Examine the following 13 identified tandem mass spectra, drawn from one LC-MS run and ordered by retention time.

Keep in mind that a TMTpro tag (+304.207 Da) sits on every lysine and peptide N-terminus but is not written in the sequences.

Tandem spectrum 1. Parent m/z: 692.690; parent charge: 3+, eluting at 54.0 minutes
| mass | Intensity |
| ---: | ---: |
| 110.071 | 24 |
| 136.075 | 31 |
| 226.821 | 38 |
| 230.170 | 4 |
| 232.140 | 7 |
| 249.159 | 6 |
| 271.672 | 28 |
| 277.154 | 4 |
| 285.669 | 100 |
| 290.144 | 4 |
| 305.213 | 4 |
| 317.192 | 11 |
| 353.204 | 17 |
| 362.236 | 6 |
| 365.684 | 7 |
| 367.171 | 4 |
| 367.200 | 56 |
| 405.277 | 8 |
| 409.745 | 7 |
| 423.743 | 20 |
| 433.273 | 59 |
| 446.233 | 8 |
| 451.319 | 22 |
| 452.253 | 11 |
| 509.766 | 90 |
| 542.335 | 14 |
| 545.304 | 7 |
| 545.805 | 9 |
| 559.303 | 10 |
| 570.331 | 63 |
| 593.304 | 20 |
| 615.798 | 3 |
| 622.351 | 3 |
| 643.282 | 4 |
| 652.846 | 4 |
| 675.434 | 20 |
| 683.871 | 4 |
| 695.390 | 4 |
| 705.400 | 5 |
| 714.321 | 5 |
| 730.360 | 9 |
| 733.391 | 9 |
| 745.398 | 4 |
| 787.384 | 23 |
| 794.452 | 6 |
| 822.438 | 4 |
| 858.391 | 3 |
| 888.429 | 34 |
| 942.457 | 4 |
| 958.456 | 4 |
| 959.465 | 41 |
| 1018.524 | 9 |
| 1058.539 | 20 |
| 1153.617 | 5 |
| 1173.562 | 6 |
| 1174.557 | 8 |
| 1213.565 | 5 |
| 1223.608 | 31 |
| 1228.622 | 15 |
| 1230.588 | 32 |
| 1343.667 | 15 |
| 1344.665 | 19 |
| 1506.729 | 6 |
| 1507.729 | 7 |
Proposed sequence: GAHYLGDVATGHFEAAR
Reliability: confident
Theoretical neutral mass: 2075.0509 Da
Matched intensity: 75%
Cleavages seen: 14 of 16
Annotation: 285.669 -> b3^2+, 509.766 -> b7^2+, 570.331 -> b3, 433.273 -> b2, 367.200 -> b4^2+, 959.465 -> y9, 888.429 -> y8, 1230.588 -> y12, 136.075 -> Imm-Y, 110.071 -> Imm-H, 787.384 -> y7, 1058.539 -> y10, 423.743 -> b5^2+, 593.304 -> y5, 1344.665 -> y13 M+1, 1343.667 -> y13, 542.335 -> a3, 317.192 -> y3, 452.253 -> b6^2+, 559.303 -> b8^2+, 1018.524 -> b7, 730.360 -> y6, 733.391 -> b4, 446.233 -> y4, 405.277 -> a2, 1174.557 -> y11 M+1, 365.684 -> y6^2+, 1507.729 -> y14 M+1, 249.159 -> int(YL-CO), 1506.729 -> y14, 362.236 -> b1, 1173.562 -> y11, 1213.565 -> y12-NH3, 705.400 -> a4, 305.213 -> intact tag, 277.154 -> int(YL), 367.171 -> int(ATGH), 615.798 -> y12^2+

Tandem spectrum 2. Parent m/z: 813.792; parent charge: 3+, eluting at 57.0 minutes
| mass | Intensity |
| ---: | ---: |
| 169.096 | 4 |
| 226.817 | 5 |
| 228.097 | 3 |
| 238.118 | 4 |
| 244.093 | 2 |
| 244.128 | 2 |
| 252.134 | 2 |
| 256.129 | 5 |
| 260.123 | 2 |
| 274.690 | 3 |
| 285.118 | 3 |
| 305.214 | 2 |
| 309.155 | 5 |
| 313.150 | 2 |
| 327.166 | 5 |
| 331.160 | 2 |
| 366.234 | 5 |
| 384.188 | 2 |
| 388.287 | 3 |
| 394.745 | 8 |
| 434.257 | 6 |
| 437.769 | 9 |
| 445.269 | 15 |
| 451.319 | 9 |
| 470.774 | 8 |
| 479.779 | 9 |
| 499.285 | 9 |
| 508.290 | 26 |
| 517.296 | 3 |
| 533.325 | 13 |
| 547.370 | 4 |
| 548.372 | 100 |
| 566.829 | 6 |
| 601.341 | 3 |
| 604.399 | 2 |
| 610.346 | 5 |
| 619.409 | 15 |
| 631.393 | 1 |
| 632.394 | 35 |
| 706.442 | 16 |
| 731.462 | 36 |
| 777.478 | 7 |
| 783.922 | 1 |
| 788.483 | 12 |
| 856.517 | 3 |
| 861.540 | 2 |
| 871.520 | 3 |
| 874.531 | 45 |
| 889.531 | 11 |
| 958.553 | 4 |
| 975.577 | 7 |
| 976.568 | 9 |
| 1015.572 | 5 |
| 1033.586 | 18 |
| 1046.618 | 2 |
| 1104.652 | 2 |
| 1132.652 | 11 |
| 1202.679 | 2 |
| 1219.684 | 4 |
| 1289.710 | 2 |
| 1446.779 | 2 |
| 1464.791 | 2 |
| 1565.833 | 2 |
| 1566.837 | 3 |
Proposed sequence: EVVVGTSGVSSSATPASAPK
Reliability: confident
Theoretical neutral mass: 2438.3514 Da
Matched intensity: 78%
Cleavages seen: 18 of 19
Annotation: 548.372 -> y2, 874.531 -> y6, 731.462 -> b4, 632.394 -> b3, 1033.586 -> b8, 706.442 -> y4, 619.409 -> y3, 533.325 -> b2, 788.483 -> b5, 1132.652 -> b9, 889.531 -> b6, 437.769 -> y6^2+, 479.779 -> y7-NH3^2+, 976.568 -> b7, 451.319 -> y1, 777.478 -> y5, 975.577 -> y7, 434.257 -> b1, 256.129 -> int(PAS), 1015.572 -> b8-H2O, 327.166 -> int(PASA), 1219.684 -> b10, 169.096 -> int(PA), 958.553 -> b7-H2O, 238.118 -> int(PAS-H2O), 274.690 -> y2^2+, 871.520 -> b6-H2O, 1566.837 -> b14 M+1, 856.517 -> y6-H2O, 1104.652 -> a9, 305.214 -> intact tag, 260.123 -> int(SAT), 1046.618 -> y8, 1565.833 -> b14, 1446.779 -> b13-H2O, 1464.791 -> b13, 604.399 -> a3, 244.128 -> int(SGV), 1289.710 -> y11-H2O, 861.540 -> a6, 1202.679 -> y10-H2O, 331.160 -> int(SGVS)

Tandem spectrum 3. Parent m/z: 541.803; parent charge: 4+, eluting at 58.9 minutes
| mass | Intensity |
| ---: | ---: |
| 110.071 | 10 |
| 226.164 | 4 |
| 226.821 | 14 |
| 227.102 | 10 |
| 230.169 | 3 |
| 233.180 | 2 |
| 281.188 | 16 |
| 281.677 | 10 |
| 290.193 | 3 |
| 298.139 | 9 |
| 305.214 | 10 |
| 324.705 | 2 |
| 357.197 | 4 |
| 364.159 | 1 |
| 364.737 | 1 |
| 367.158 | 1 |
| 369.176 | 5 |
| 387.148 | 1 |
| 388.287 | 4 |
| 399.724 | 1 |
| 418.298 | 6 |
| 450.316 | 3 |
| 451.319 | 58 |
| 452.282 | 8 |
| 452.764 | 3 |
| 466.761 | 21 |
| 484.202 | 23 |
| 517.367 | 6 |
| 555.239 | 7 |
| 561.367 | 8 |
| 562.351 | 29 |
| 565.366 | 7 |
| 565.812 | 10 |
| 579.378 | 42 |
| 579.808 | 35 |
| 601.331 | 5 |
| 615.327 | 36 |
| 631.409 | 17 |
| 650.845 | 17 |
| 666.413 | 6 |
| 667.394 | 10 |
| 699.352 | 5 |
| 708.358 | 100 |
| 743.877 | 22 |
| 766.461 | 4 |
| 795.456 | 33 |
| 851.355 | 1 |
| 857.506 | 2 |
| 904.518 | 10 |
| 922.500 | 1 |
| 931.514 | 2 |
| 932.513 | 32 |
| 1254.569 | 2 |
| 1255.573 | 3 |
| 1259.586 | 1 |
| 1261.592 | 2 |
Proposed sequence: FITEHPEAADAVQK
Reliability: confident
Theoretical neutral mass: 2163.1821 Da
Matched intensity: 81%
Cleavages seen: 12 of 13
Annotation: 708.358 -> b10^2+, 451.319 -> y1, 579.378 -> y2, 615.327 -> b8^2+, 579.808 -> b7^2+, 795.456 -> b4, 932.513 -> b5, 562.351 -> y2-NH3, 484.202 -> int(PEAAD), 743.877 -> b11^2+, 466.761 -> b5^2+, 650.845 -> b9^2+, 227.102 -> int(PE), 281.677 -> y2-NH3^2+, 305.214 -> intact tag, 110.071 -> Imm-H, 904.518 -> a5, 298.139 -> int(PEA), 452.282 -> b1, 561.367 -> y2-H2O, 565.366 -> b2, 555.239 -> int(PEAADA), 666.413 -> b3, 699.352 -> b10-H2O^2+, 369.176 -> int(PEAA), 226.164 -> y1^2+, 290.193 -> y2^2+, 364.159 -> int(EHP), 387.148 -> int(EAAD)

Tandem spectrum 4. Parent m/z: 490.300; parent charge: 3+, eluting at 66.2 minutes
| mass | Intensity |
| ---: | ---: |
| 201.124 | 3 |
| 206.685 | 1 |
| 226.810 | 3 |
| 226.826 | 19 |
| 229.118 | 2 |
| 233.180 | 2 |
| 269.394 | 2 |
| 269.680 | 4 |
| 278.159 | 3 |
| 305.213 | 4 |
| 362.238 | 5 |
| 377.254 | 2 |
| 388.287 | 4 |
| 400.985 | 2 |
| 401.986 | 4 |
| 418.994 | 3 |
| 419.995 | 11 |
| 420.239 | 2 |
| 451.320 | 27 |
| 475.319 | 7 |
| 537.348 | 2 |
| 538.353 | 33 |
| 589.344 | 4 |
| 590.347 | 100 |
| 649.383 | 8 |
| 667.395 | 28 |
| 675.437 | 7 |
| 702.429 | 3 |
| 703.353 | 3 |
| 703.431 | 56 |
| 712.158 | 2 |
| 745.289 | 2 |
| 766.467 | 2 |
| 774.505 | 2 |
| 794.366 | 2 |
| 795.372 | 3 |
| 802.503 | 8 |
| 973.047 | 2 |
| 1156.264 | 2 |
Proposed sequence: GLDLVESK
Reliability: confident
Theoretical neutral mass: 1467.8794 Da
Matched intensity: 79%
Cleavages seen: 7 of 7
Annotation: 590.347 -> b3, 703.431 -> b4, 538.353 -> y2, 667.395 -> y3, 451.320 -> y1, 802.503 -> b5, 649.383 -> y3-H2O, 475.319 -> b2, 675.437 -> a4, 362.238 -> b1, 269.680 -> y2^2+, 305.213 -> intact tag, 201.124 -> int(LD-CO), 229.118 -> int(LD), 766.467 -> y4, 774.505 -> a5

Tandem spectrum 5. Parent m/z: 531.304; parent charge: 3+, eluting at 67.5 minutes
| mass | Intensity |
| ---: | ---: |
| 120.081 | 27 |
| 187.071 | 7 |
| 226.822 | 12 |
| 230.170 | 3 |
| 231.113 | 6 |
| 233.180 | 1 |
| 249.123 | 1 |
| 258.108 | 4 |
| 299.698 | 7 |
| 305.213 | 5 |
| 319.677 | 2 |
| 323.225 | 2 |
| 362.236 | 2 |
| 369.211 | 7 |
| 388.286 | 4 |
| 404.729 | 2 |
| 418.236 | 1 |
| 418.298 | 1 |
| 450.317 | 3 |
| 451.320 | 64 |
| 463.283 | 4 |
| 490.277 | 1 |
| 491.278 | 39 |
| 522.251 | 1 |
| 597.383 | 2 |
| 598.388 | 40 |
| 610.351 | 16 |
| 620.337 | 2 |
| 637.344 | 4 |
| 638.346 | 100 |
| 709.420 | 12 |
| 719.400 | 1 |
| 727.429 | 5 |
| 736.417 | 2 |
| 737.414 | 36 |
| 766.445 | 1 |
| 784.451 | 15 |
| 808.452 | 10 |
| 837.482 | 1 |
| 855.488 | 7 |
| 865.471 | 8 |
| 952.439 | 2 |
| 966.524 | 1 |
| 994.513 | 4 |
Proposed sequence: GEFVAGEFK
Reliability: confident
Theoretical neutral mass: 1590.8903 Da
Matched intensity: 88%
Cleavages seen: 8 of 8
Annotation: 638.346 -> b3, 451.320 -> y1, 598.388 -> y2, 491.278 -> b2, 737.414 -> b4, 120.081 -> Imm-F, 610.351 -> a3, 784.451 -> y4, 709.420 -> y3-H2O, 808.452 -> b5, 865.471 -> b6, 187.071 -> int(GE), 855.488 -> y5, 299.698 -> y2^2+, 727.429 -> y3, 305.213 -> intact tag, 463.283 -> a2, 258.108 -> int(AGE), 994.513 -> b7, 362.236 -> b1, 620.337 -> b3-H2O, 966.524 -> a7, 719.400 -> b4-H2O, 837.482 -> y5-H2O, 766.445 -> y4-H2O

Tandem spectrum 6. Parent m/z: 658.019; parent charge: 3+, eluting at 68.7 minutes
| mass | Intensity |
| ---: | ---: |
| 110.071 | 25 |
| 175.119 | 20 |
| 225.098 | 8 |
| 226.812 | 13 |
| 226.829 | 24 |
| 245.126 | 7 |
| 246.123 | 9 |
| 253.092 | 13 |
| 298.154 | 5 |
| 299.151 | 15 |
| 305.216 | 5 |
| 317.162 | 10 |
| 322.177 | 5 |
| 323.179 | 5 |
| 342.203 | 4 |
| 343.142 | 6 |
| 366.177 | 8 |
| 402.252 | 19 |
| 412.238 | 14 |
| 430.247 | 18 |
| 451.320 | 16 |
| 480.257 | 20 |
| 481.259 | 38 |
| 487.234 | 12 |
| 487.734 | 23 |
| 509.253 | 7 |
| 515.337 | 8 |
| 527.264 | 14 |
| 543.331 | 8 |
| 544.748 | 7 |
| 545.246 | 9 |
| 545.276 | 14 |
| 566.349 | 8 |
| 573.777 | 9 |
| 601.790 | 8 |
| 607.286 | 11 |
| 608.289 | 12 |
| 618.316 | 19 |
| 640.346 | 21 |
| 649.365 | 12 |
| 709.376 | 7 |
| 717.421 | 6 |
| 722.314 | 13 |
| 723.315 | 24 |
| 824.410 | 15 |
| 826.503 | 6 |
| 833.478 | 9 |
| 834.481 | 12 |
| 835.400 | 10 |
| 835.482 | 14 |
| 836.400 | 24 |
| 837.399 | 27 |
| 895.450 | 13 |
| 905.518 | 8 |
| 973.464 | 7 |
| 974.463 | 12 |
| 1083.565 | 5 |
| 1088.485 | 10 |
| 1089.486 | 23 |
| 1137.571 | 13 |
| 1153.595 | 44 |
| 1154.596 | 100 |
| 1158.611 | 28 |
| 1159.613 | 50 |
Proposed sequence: GEAFDAHNFLDK
Reliability: probable
Theoretical neutral mass: 1971.0347 Da
Matched intensity: 11%
Cleavages seen: 6 of 11
Annotation: 110.071 -> Imm-H, 451.320 -> y1, 824.410 -> b5, 895.450 -> b6, 573.777 -> b8^2+, 566.349 -> y2, 709.376 -> b4, 826.503 -> y4, 305.216 -> intact tag

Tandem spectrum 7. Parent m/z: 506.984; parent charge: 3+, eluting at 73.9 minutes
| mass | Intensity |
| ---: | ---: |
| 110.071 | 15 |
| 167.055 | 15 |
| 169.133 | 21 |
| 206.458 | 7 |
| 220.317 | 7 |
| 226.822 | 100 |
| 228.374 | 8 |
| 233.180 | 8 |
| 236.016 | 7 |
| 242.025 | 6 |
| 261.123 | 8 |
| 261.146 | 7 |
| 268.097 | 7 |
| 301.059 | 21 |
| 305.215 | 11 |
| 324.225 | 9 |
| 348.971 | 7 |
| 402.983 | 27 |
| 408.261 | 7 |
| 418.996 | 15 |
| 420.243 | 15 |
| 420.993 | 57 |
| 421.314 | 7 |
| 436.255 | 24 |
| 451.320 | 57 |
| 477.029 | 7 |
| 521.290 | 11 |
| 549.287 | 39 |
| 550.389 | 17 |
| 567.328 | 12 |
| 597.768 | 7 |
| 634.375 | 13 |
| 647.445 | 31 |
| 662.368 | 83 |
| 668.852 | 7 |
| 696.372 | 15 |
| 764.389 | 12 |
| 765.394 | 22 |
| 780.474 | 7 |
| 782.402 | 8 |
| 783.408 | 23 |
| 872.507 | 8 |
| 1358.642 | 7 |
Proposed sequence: DELPIPVK
Reliability: confident
Theoretical neutral mass: 1517.9314 Da
Matched intensity: 37%
Cleavages seen: 6 of 7
Annotation: 662.368 -> b3, 451.320 -> y1, 549.287 -> b2, 647.445 -> y3, 550.389 -> y2, 420.243 -> b1, 634.375 -> a3, 521.290 -> a2, 305.215 -> intact tag, 324.225 -> y3^2+, 872.507 -> b5

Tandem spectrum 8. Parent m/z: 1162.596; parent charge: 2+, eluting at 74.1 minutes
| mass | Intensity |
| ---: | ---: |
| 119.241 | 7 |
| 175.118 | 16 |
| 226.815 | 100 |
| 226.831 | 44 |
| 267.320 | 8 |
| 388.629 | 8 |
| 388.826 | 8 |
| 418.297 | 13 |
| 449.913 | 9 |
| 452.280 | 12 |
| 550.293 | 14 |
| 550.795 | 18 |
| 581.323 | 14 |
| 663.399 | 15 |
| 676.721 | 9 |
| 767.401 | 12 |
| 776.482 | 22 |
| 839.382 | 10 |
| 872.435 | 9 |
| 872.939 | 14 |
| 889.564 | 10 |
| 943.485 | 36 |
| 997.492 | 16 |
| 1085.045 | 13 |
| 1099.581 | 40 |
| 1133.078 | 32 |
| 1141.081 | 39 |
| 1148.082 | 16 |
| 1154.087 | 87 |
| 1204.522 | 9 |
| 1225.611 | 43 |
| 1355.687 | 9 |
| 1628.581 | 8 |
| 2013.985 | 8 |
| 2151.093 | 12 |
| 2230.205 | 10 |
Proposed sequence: FEWTEIDRPSLGSPTER
Reliability: probable
Theoretical neutral mass: 2323.1769 Da
Matched intensity: 44%
Cleavages seen: 7 of 16
Annotation: 1154.087 -> precursor-NH3^2+, 1225.611 -> b7, 1099.581 -> y10, 943.485 -> y9, 550.795 -> y10^2+ M+1, 175.118 -> y1, 997.492 -> b5, 872.939 -> y15^2+ M+1, 581.323 -> b2, 550.293 -> y10^2+, 452.280 -> b1, 767.401 -> b3, 872.435 -> y15^2+

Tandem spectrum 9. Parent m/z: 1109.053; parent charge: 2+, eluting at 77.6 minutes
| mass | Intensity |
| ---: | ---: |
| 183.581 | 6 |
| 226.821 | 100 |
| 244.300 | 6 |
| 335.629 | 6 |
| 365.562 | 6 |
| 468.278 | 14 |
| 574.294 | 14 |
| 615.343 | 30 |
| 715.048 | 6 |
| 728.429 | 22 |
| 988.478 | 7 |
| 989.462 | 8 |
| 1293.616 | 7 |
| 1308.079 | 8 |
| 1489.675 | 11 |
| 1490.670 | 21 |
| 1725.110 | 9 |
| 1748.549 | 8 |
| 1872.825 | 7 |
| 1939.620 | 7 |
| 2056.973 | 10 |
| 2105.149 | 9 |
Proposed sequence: YFLPTSTDELGDVEGNR
Reliability: probable
Theoretical neutral mass: 2216.0922 Da
Matched intensity: 30%
Cleavages seen: 5 of 16
Annotation: 615.343 -> b2, 728.429 -> b3, 468.278 -> b1, 574.294 -> y5, 1489.675 -> y14, 988.478 -> y9

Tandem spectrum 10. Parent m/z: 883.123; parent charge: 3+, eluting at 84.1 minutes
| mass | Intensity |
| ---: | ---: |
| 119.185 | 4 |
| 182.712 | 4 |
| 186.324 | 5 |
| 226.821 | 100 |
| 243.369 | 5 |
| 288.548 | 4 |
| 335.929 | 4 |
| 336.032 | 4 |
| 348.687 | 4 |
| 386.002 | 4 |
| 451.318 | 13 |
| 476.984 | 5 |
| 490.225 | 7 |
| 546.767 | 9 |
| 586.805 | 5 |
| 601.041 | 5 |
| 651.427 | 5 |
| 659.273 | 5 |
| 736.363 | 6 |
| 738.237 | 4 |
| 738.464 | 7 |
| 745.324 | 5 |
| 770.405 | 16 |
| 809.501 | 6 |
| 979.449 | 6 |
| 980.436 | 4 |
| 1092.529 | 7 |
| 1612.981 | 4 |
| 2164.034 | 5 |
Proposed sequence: DGAGMENLM(ox)AQVSDVASSLK
Reliability: probable
Theoretical neutral mass: 2646.3490 Da
Matched intensity: 19%
Cleavages seen: 7 of 19
Annotation: 451.318 -> y1, 738.464 -> y4, 1092.529 -> b8, 979.449 -> b7, 736.363 -> b5, 809.501 -> y5, 651.427 -> y3

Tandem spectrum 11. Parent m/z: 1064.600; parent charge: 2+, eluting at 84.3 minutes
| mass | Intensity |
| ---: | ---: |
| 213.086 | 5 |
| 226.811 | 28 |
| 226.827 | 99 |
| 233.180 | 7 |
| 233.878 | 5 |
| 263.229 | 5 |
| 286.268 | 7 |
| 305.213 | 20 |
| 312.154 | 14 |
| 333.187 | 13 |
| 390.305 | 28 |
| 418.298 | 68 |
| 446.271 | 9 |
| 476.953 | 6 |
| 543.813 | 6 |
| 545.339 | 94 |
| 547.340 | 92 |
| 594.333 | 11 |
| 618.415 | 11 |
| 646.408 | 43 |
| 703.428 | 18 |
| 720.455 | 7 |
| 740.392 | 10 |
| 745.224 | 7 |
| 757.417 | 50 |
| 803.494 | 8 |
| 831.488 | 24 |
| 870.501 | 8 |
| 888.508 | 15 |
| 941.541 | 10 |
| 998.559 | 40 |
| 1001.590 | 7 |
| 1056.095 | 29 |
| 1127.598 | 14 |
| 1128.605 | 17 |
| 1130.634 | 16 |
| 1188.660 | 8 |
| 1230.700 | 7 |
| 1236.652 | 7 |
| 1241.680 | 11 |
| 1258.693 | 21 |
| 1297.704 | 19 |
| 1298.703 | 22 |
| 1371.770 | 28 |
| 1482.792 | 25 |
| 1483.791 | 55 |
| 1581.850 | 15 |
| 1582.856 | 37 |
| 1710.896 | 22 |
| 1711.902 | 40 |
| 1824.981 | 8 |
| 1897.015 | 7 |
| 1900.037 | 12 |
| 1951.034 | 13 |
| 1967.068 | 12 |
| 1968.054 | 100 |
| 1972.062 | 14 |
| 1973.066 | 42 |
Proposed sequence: IEVGQGLEGAIPDVIASR
Reliability: confident
Theoretical neutral mass: 2127.1860 Da
Matched intensity: 60%
Cleavages seen: 14 of 17
Annotation: 545.339 -> y5, 547.340 -> b2, 418.298 -> b1, 757.417 -> y7, 646.408 -> b3, 1711.902 -> y17 M+1, 998.559 -> y10, 390.305 -> a1, 1371.770 -> b11, 1482.792 -> y15, 831.488 -> b5, 1298.703 -> y13 M+1, 1710.896 -> y17, 1258.693 -> b10, 305.213 -> intact tag, 1297.704 -> y13, 703.428 -> b4, 1128.605 -> y11 M+1, 1130.634 -> b8, 888.508 -> b6, 1581.850 -> y16, 312.154 -> int(PDV), 1127.598 -> y11, 333.187 -> y3, 618.415 -> a3, 941.541 -> y9, 740.392 -> y7-NH3, 446.271 -> y4, 870.501 -> y8, 803.494 -> a5, 1230.700 -> a10, 1001.590 -> b7, 213.086 -> int(PD)

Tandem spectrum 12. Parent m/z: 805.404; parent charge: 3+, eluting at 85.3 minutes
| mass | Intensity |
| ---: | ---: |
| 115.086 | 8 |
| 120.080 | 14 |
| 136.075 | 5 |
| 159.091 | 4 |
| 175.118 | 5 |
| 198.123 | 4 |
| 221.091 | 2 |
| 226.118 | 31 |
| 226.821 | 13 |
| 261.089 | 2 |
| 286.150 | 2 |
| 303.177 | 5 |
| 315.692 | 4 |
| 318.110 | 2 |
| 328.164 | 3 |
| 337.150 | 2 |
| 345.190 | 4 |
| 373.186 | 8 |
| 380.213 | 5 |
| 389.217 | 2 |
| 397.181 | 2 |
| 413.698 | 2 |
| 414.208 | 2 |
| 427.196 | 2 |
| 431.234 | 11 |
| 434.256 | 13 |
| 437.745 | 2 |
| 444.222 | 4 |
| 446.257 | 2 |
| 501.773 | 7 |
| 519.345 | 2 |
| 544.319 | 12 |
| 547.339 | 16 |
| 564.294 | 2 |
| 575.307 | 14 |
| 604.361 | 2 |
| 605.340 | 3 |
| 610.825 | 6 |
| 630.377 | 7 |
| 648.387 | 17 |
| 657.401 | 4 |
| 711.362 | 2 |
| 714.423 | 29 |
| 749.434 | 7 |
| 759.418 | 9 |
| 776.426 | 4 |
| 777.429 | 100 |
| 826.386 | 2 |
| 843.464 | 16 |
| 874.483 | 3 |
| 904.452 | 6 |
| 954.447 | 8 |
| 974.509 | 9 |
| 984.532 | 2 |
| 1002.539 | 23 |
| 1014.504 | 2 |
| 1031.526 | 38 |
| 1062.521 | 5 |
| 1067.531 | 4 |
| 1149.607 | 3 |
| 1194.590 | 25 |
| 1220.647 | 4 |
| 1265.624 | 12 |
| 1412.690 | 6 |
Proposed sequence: DGSFDQIWVSAPSDSLVMR
Reliability: probable
Theoretical neutral mass: 2413.1909 Da
Matched intensity: 11%
Cleavages seen: 9 of 18
Annotation: 120.080 -> Imm-F, 954.447 -> b6, 904.452 -> y8, 303.177 -> y5^2+, 175.118 -> y1, 1062.521 -> y10, 1067.531 -> b7, 159.091 -> Imm-W, 605.340 -> y5, 826.386 -> b5, 711.362 -> b4, 564.294 -> b3
Probable second peptide in the scan: EITEPQFAYGMEGLLQQR/3 at m/z 805.42, with 431.234 -> y3, 544.319 -> y4, 547.339 -> b2, 648.387 -> b3, 657.401 -> y5, 714.423 -> y6, 777.429 -> b4, 843.464 -> y7, 874.483 -> b5, 974.509 -> y8, 1002.539 -> b6, 1031.526 -> y9, 1149.607 -> b7, 1194.590 -> y10, 1220.647 -> b8, 1265.624 -> y11, 1412.690 -> y12

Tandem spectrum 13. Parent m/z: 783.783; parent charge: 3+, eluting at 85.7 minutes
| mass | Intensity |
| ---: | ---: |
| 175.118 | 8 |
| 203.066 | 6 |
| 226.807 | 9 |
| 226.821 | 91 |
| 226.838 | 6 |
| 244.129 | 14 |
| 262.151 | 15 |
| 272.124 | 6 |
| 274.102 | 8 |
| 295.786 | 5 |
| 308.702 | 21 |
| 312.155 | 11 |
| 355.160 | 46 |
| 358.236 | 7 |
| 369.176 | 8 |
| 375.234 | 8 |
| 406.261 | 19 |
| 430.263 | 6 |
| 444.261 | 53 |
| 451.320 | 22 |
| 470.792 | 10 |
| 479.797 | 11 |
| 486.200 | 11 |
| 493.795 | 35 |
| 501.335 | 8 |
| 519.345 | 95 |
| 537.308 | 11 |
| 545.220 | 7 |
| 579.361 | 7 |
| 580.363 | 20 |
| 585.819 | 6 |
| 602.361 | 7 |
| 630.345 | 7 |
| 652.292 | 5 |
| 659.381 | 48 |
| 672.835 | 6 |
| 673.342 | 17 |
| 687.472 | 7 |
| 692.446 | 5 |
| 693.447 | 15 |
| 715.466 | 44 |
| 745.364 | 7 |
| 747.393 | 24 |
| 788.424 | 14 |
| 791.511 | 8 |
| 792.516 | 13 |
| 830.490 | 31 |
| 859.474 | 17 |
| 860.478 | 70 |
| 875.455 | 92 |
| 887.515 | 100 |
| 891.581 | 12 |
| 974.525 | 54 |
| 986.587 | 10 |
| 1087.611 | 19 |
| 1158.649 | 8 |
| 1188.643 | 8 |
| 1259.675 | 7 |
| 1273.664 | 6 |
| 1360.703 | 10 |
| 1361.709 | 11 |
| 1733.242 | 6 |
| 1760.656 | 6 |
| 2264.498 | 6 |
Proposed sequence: QGEQIPEQMIVVLEK
Reliability: probable
Theoretical neutral mass: 2348.3271 Da
Matched intensity: 14%
Cleavages seen: 7 of 14
Annotation: 860.478 -> b5, 747.393 -> b4, 451.320 -> y1, 580.363 -> y2, 693.447 -> y3, 792.516 -> y4, 891.581 -> y5

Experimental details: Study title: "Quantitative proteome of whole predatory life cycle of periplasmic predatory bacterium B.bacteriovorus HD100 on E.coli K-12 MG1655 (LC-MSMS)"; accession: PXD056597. Taxon: Bdellovibrio bacteriovorus HD100. Recorded for this sample: strain: HD100 and K-12 MG1655; material: cell pellet; genotype: wild type; medium: Ca/HEPES buffer. Proteins were cut into peptides with trypsin. The measurements were made on Orbitrap Fusion Lumos.